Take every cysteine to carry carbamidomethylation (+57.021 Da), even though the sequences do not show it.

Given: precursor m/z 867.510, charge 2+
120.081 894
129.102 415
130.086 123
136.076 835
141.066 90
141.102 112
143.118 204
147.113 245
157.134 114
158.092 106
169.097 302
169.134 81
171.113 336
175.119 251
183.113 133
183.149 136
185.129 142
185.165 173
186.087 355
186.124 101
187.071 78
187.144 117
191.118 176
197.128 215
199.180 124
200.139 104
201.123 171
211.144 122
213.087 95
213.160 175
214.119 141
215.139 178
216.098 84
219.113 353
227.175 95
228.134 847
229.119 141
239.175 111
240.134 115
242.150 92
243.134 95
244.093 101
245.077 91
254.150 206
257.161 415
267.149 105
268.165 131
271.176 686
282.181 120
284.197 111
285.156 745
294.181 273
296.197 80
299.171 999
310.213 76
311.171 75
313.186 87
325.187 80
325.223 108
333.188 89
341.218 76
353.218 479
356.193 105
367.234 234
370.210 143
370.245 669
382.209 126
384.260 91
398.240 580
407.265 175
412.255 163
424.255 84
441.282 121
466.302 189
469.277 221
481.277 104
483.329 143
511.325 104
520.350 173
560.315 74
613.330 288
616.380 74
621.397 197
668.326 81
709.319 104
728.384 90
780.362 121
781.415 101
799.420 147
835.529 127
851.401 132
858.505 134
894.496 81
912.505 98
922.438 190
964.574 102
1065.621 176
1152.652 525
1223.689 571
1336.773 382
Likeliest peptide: LGGAVLASTETLTLLFK
P(correct): 0.99
Elemental formula: C80H136N18O24
Theoretical neutral mass: 1732.9975 Da
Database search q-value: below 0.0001
From protein: Acetylglutamate kinase (argB, B6EMN7)
Position in protein: 14-30
Stretches of unproven order: L1-G2, T11-L12
Annotated peaks:
- 120.08: imm F
- 129.10: y1-H2O
- 130.09: y1-NH3
- 143.12: a2
- 147.11: y1
- 171.11: b2
- 186.09: internal-GGA
- 200.14: a3
- 228.13: b3
- 271.18: a4
- 284.20: internal-AVL
- 285.16: internal-GGAV
- 294.18: y2
- 299.17: b4
- 341.22: internal-GAVL
- 370.25: a5
- 398.24: b5
- 407.27: y3
- 483.33: a6
- 511.33: b6
- 520.35: y4
- 621.40: y5
- 835.53: y7
- 858.51: prec-H2O++
- 964.57: y8
- 1065.62: y9
- 1152.65: y10
- 1223.69: y11
- 1336.77: y12

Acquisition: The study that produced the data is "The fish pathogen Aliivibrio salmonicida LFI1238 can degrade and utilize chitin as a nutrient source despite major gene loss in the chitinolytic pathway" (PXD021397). Organism of origin: Aliivibrio salmonicida LFI1238. Digestion: trypsin. Mass spectrometer Q Exactive, fragmentation HCD.